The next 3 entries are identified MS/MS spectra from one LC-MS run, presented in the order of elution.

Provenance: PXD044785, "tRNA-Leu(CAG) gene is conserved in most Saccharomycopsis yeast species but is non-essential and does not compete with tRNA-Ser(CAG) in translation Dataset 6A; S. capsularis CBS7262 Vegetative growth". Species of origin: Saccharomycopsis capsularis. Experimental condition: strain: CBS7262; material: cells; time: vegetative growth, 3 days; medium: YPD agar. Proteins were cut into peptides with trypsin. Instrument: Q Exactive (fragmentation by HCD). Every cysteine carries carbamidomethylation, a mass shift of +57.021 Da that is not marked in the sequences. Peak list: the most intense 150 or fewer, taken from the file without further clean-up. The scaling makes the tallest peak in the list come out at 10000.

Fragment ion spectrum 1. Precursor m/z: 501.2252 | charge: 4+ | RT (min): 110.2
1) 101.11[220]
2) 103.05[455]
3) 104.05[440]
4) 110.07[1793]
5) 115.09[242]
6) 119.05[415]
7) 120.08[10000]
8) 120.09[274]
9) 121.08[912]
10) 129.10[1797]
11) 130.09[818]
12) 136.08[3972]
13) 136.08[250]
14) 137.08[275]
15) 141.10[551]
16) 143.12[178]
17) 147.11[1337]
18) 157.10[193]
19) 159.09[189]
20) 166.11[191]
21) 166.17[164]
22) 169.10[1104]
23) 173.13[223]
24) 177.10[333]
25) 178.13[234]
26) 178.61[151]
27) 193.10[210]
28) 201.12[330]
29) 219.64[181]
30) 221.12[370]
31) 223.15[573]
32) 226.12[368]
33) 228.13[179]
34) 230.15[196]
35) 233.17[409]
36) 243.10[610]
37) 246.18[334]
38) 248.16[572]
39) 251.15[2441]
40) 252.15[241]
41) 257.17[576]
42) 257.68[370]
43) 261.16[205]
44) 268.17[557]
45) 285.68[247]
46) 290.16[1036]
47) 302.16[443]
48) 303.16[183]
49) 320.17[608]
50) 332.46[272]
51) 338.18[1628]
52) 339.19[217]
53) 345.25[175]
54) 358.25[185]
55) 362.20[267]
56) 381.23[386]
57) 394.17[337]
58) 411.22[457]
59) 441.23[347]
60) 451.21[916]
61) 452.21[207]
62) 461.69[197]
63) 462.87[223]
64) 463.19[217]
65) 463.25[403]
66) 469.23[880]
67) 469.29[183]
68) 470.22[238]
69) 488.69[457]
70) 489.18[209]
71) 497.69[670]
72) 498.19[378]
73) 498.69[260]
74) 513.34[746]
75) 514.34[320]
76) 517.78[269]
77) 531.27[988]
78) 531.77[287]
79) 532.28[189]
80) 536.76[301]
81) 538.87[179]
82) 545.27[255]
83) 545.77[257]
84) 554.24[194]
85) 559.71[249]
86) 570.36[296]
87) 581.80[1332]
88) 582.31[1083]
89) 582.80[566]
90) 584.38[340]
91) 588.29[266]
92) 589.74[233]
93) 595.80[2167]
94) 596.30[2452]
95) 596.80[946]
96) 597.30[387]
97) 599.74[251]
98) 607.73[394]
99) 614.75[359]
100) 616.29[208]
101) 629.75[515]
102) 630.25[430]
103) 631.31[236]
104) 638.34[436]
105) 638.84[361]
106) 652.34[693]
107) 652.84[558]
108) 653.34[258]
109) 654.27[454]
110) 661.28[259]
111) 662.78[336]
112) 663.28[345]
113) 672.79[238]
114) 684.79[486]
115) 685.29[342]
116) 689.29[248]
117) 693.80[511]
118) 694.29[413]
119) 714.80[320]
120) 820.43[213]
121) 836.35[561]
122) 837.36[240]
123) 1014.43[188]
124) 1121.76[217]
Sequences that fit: {"HLSMFPQDLTYGYYTK plus a potassium ion in place of a proton (+37.956 Da), site not determined": "high"}
Identified fragments: [(101.11, "K immonium"), (104.05, "M immonium"), (110.07, "H immonium"), (120.08, "F immonium"), (121.08, "F immonium isotope"), (129.10, "y1-18"), (130.09, "y1-17"), (136.08, "Y immonium"), (137.08, "Y immonium isotope"), (147.11, "y1"), (173.13, "LS-28 internal"), (201.12, "LS internal"), (223.15, "a2"), (226.12, "PQ internal"), (230.15, "y2-18"), (248.16, "y2"), (251.15, "b2"), (252.15, "b2 isotope"), (320.17, "b3-18"), (338.18, "b3"), (411.22, "y3"), (441.23, "a4"), (451.21, "b4-18"), (452.21, "b4-18 isotope"), (469.23, "b4"), (488.69, "b8-18^2"), (489.18, "b8-18^2 isotope"), (497.69, "b8^2"), (498.19, "b8^2 isotope"), (498.69, "b8^2 2nd isotope"), (554.24, "b9^2"), (616.29, "b5"), (631.31, "y5"), (684.79, "y11-18^2"), (685.29, "y11-18^2 isotope"), (693.80, "y11^2"), (714.80, "b12^2")]

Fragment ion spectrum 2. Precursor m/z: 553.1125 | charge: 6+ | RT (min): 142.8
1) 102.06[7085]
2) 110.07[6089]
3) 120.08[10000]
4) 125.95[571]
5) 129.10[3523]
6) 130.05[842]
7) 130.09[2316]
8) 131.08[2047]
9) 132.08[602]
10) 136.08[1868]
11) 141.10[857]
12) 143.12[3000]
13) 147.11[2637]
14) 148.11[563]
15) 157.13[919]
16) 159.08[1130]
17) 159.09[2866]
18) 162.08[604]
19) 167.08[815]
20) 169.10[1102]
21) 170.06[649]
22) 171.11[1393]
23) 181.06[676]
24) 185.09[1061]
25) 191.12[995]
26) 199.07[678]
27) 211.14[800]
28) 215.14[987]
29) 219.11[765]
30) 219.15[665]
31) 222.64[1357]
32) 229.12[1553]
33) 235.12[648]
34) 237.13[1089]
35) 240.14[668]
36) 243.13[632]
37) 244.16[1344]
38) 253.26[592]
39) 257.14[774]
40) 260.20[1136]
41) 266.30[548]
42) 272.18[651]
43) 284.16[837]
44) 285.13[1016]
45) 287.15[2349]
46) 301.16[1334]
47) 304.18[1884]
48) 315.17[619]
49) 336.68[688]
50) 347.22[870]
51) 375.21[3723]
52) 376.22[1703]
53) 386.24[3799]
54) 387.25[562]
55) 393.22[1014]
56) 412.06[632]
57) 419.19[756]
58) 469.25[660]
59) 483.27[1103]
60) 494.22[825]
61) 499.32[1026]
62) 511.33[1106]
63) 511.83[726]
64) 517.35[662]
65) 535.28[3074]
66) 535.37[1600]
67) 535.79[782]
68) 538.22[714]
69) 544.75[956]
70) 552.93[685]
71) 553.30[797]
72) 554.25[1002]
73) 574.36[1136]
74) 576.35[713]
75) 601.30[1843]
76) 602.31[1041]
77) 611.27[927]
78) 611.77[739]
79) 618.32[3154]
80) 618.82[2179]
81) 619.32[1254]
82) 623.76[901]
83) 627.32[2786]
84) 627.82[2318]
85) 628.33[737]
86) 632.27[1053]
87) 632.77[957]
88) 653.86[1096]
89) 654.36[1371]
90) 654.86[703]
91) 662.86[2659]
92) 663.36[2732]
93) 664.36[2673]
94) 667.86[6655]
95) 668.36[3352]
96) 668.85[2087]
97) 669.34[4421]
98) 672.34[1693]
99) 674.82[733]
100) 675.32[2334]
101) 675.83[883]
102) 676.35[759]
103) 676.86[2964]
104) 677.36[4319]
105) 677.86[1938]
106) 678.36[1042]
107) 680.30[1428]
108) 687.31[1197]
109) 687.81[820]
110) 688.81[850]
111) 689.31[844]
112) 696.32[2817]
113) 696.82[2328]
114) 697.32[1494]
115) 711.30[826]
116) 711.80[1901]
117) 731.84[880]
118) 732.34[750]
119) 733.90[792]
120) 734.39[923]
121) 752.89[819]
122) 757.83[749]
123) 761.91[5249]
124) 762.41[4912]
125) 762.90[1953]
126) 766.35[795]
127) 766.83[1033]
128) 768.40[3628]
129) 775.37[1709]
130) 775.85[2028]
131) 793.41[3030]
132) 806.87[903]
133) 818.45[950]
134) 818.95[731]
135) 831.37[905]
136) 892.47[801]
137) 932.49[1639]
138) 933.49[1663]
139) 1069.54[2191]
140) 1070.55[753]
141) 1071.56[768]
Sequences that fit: {"FRAPEALFHPSVLGLESAGIDETTYNSILK with a calcium ion in place of two protons (+37.947 Da); the site is not settled": "high"}
From protein: Actin (act1, Q9P3W8)
Residues: 223-252
Identified fragments: [(102.06, "E immonium"), (110.07, "H immonium"), (120.08, "F immonium"), (129.10, "y1-18"), (130.09, "y1-17"), (131.08, "SA-28 internal"), (136.08, "Y immonium"), (141.10, "AP-28 internal"), (143.12, "LG-28 internal"), (147.11, "y1"), (148.11, "y1 isotope"), (159.08, "SA internal"), (167.08, "PS-18 internal"), (169.10, "AP internal"), (171.11, "LG internal"), (185.09, "PS internal"), (215.14, "LE-28 internal"), (235.12, "HP internal"), (243.13, "LE internal"), (257.14, "FH-28 internal"), (260.20, "y2"), (284.16, "PSV internal"), (285.13, "FH internal"), (287.15, "b2-17"), (301.16, "b5^2"), (304.18, "b2"), (315.17, "NSI internal"), (336.68, "b6^2"), (347.22, "a3"), (375.21, "b3"), (376.22, "b3 isotope"), (393.22, "b7^2"), (469.25, "ALFH internal"), (535.28, "b9^2"), (535.79, "b9^2 isotope"), (574.36, "y5"), (601.30, "b5"), (602.31, "b5 isotope"), (611.27, "y10^2"), (611.77, "y10^2 isotope"), (618.32, "b11-18^2"), (618.82, "b11-18^2 isotope"), (619.32, "b11-18^2 2nd isotope"), (627.32, "b11^2"), (627.82, "b11^2 isotope"), (667.86, "b12-18^2"), (668.36, "b12-18^2 isotope"), (672.34, "b6"), (676.86, "b12^2"), (677.36, "b12^2 isotope"), (677.86, "b12^2 2nd isotope"), (678.36, "b12^2 3rd isotope"), (687.31, "y12-18^2"), (687.81, "y12-18^2 isotope"), (696.32, "y12^2"), (696.82, "y12^2 isotope"), (697.32, "y12^2 2nd isotope"), (731.84, "y13^2"), (732.34, "y13^2 isotope"), (752.89, "b14-18^2"), (761.91, "b14^2"), (762.41, "b14^2 isotope"), (766.35, "y14-18^2"), (766.83, "y14-17^2"), (768.40, "b7-17"), (775.37, "y14^2"), (818.45, "b15^2"), (818.95, "b15^2 isotope"), (831.37, "y15-17^2"), (932.49, "b8"), (933.49, "b8 isotope"), (1069.54, "b9"), (1070.55, "b9 isotope")]

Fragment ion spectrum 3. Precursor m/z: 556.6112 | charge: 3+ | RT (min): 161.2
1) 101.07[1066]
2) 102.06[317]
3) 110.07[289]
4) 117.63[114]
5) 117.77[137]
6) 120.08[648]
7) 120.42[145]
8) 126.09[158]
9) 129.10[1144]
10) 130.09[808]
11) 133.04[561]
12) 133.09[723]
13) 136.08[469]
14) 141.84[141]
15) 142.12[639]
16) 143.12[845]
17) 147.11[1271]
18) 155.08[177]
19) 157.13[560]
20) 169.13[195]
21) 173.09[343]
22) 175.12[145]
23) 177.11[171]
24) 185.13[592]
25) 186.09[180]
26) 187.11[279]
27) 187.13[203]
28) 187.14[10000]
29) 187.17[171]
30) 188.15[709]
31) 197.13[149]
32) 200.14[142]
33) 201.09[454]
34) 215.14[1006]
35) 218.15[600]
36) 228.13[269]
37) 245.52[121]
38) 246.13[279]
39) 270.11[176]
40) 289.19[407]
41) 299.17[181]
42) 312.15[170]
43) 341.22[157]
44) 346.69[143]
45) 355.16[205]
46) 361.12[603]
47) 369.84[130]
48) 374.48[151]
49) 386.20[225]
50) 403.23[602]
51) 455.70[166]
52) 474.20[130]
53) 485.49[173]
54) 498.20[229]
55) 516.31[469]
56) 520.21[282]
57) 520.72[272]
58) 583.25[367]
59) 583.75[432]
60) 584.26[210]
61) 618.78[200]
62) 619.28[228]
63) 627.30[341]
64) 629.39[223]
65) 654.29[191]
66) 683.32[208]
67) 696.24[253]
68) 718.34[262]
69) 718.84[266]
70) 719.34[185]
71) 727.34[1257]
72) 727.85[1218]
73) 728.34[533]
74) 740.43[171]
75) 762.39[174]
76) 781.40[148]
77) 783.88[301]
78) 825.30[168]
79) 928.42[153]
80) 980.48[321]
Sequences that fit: {"TIAECLAEELINAAK, carrying a sodium ion in place of a proton (+21.982 Da) at an undetermined site": "high"}
From protein: Ribosomal 40S subunit protein S5 (DASC09_014250, A0AAV5QI87)
Residues: 196-210
Identified fragments: [(102.06, "E immonium"), (129.10, "y1-18"), (130.09, "y1-17"), (133.04, "C(cam) immonium"), (147.11, "y1"), (157.13, "IA-28 internal"), (173.09, "AE-28 internal"), (185.13, "IA internal"), (186.09, "NA internal"), (187.14, "a2"), (188.15, "a2 isotope"), (197.13, "b2-18"), (201.09, "AE internal"), (215.14, "b2"), (218.15, "y2"), (228.13, "IN internal"), (289.19, "y3"), (299.17, "INA internal"), (341.22, "LIN internal"), (361.12, "AEC internal"), (386.20, "y4-17"), (403.23, "y4"), (516.31, "y5"), (627.30, "y11^2"), (629.39, "y6"), (683.32, "y12-17^2"), (718.34, "y13-18^2"), (718.84, "y13-17^2"), (719.34, "y13-17^2 isotope"), (727.34, "y13^2"), (727.85, "y13^2 isotope"), (740.43, "y7-18"), (783.88, "y14^2"), (980.48, "y9")]